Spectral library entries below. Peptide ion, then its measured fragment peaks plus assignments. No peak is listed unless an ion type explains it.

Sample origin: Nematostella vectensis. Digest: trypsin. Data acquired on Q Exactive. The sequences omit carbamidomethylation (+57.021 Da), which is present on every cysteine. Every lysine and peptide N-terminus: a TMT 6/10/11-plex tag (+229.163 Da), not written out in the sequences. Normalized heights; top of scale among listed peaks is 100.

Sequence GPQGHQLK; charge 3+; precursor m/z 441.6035
101.071; 11 <immonium Q>
110.071; 100 <immonium H>
167.092; 14 <GH-CO internal>
195.087; 4 <GH internal>
226.118; 2 <PQ internal>
230.169; 21 <cleaved tag>
259.195; 1 <a1>
266.124; 3 <HQ internal>
283.139; 1 <PQG internal>
287.190; 10 <b1>
323.145; 2 <QGH internal>
356.248; 3 <a2>
376.274; 36 <y1>
384.243; 2 <b2>
484.307; 10 <a3>
489.358; 35 <y2>
512.301; 24 <b3>
541.328; 8 <a4>
552.296; 3 <b4-NH3>
569.322; 46 <b4>
599.405; 9 <y3-H2O>
600.389; 13 <y3-NH3>
617.416; 19 <y3>
678.386; 36 <a5>
706.380; 17 <b5>
754.474; 4 <y4>
794.469; 2 <y5-NH3>
806.444; 3 <a6>
811.496; 2 <y5>
816.429; 1 <b6-H2O>
834.439; 10 <b6>
1036.607; 1 <y7>
Reliability: firm